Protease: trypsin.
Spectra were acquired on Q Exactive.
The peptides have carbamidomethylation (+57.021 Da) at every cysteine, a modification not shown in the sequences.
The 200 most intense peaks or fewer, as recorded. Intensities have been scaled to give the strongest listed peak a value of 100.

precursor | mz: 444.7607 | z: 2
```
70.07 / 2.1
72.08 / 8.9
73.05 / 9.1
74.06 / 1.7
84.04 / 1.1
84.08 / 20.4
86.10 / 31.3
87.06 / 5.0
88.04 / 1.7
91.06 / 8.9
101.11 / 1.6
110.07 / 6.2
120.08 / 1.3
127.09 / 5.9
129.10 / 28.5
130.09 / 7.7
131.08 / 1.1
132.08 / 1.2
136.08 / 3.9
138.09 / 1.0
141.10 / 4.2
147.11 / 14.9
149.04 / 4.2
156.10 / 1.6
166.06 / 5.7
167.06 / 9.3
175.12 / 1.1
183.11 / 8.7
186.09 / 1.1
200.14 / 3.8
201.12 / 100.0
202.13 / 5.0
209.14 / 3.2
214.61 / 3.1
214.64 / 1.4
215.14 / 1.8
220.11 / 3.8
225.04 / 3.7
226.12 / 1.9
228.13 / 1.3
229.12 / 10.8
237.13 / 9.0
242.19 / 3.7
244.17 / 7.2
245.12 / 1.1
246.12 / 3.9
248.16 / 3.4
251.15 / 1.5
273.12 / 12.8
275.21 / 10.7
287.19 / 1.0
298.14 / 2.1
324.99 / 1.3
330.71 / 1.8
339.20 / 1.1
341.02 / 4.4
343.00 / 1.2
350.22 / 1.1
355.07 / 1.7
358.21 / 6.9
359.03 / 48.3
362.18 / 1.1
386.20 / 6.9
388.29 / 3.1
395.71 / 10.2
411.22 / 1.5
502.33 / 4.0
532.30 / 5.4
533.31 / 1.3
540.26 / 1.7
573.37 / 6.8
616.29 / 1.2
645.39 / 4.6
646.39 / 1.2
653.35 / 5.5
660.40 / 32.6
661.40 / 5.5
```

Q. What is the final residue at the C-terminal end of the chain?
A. Lysine (K).

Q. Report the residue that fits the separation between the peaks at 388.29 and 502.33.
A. The gap amounts to 114.04; the matching residue is asparagine (N) at residue mass 114.04.

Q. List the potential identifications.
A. DLSANIKK [0.99]

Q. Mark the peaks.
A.
- a2, 201.12
- y6, 660.40
- imm L/I, 86.10
- y1-H2O, 129.10
- imm K-NH3, 84.08
- y1, 147.11
- int. SAN, 273.12
- b2, 229.12
- y2, 275.21
- y1-NH3, 130.09
- int. LSAN, 386.20
- y5, 573.37
- y6 isotope, 661.40
- imm N, 87.06
- a2 isotope, 202.13
- y4, 502.33
- int. NI-CO, 200.14
- int. IK, 242.19
- y3, 388.29
- b3-H2O, 298.14
- y6++, 330.71
- a1, 88.04
- imm K, 101.11
- int. NI, 228.13
- int. AN, 186.09
- y5++, 287.19

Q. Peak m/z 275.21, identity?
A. The peak at m/z 275.21 is y2: the last 2 residues (KK), charge 1+.

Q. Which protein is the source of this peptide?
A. TCTP domain-containing protein (DPMN_139283, A0A9D4G983), residues 122 to 129.

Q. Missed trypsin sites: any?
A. Missed sites: 1, after K7.

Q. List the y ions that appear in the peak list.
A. y1, y2, y3, y4, y5 and y6.